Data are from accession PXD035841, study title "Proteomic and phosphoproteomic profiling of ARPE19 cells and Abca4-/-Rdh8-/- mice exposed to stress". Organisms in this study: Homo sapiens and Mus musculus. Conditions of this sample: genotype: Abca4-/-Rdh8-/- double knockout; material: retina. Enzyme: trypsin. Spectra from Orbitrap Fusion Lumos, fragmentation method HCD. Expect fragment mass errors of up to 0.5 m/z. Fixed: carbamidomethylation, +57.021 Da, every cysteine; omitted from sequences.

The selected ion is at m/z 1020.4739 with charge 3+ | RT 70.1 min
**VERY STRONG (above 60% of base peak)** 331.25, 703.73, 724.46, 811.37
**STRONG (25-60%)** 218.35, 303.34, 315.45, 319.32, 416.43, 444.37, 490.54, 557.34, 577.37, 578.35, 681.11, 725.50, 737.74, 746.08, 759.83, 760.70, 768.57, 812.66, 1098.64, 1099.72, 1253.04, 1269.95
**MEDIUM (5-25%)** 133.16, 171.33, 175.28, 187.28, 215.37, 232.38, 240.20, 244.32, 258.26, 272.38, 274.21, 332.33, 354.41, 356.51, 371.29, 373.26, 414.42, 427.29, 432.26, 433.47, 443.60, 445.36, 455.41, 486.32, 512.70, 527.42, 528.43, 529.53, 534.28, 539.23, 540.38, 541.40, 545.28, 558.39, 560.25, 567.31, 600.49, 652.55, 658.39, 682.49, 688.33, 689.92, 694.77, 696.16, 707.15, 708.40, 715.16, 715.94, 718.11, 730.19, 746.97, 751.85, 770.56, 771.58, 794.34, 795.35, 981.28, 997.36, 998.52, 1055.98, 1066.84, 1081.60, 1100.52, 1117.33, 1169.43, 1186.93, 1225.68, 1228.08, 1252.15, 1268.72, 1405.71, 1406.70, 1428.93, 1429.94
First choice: ADQELMTYSHDNIICGITSVSFSK[Carbamyl]SGR (probable, 90%)
Modified residues: carbamylation on K24 | Chemical formula: C128H203N37O46S2 | Share of listed intensity explained: 41% | Backbone bonds with an ion: 16 of 26 | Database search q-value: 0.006
Identified fragments: y1 175.28; y2 232.38; y3 319.32; y4 490.54; y5 577.37; y6 724.46; y7 811.37; y10 1098.64; y12 1268.72; y13++ 715.16; y14++ 771.58; y21++ 1186.93; y22++ 1252.15; b2 187.28; b4 444.37; b5 557.34; b6 688.33; b12 1405.71; b13++ 759.83; y10-NH3 1081.60; b4-NH3 427.29; b5-H2O 539.23; b5-NH3 540.38; y19+++ or b12++ 703.73; b4 iso1 445.36; b5 iso1 558.39; y5 iso1 578.35; y6 iso1 725.50; y10 iso1 1099.72